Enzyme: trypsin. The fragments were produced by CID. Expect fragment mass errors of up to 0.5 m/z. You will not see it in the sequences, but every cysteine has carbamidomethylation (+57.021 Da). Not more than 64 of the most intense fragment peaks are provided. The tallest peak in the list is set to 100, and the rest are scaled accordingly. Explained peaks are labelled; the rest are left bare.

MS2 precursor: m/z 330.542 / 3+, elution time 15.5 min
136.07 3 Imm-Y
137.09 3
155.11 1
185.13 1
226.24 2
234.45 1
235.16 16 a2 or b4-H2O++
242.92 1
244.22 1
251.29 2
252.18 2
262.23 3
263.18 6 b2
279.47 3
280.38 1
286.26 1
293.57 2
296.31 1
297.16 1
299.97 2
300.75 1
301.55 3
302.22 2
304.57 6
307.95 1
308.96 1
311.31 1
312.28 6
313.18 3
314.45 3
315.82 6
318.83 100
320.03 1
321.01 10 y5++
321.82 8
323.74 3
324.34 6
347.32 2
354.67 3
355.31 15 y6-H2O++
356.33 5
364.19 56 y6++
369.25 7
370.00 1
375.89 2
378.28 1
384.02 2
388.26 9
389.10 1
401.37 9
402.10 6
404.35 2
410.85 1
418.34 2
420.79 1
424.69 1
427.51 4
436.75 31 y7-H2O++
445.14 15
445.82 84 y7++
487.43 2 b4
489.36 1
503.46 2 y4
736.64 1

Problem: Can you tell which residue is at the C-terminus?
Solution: K (lysine).

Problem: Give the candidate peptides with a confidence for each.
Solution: VYSHVLK(+8.01)K(+8.01) (0.99)